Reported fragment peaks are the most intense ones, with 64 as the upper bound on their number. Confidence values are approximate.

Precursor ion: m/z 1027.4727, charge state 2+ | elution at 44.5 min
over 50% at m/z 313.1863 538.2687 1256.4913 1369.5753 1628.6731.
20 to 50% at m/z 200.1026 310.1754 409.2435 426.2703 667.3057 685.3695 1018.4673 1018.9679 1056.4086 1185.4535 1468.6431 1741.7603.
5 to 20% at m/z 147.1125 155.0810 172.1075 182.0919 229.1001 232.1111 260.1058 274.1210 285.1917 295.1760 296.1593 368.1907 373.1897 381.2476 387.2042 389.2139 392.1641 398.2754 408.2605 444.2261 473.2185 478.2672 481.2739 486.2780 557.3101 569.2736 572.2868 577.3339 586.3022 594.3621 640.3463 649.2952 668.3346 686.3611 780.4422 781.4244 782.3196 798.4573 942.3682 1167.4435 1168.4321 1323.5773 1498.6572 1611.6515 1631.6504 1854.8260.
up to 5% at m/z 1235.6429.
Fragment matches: 147.1125 [y1], 310.1754 [y2], 538.2687 [y4], 667.3057 [y5], 942.3682 [y7], 1056.4086 [y8], 1185.4535 [y9], 1256.4913 [y10], 1369.5753 [y11], 1468.6431 [y12], 1628.6731 [y13], 1741.7603 [y14], 1854.8260 [y15], 200.1026 [b2], 313.1863 [b3], 426.2703 [b4], 586.3022 [b5], 685.3695 [b6], 798.4573 [b7], 649.2952 [y5-H2O], 1167.4435 [y9-H2O], 1168.4321 [y9-NH3], 1611.6515 [y13-NH3], 182.0919 [b2-H2O], 295.1760 [b3-H2O], 296.1593 [b3-NH3], 408.2605 [b4-H2O], 409.2435 [b4-NH3], 569.2736 [b5-NH3], 780.4422 [b7-H2O], 781.4244 [b7-NH3], 1498.6572 [b13-H2O], 172.1075 [a2], 285.1917 [a3], 398.2754 [a4], 1018.4673 [parent-H2O^2+], 1018.9679 [parent-NH3^2+], 229.1001 [internal-PM], 232.1111 [internal-C(+57.02)V-CO], 260.1058 [internal-C(+57.02)V], 274.1210 [internal-LC(+57.02)], 373.1897 [internal-LC(+57.02)V], 387.2042 [internal-LLC(+57.02)], 392.1641 [internal-PMY], 444.2261 [internal-C(+57.02)VLA]
Assignment: QALLC(+57.02)VLAENC(+57.02)DEPMYK
Certainty: 99%
Modifications: carbamidomethylation on C5 and carbamidomethylation on C11 | Molecular formula: C87H140N22O29S3 | Calculated mass: 2052.9319 Da | Error: -0.5 ppm | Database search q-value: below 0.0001 | Source protein: 40S ribosomal protein S12 (NEZAVI_LOCUS9697, A0A9P0HEM0) | Neutral mass: 2052.931 Da

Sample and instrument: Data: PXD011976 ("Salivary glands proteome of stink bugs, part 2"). Organism of origin: Nezara viridula. Experimental condition: material: salivary glands; sex and stage: mature female; extract: soluble protein extract, trypsin digest. The peptides result from digestion with trypsin. Instrument: Q Exactive Plus.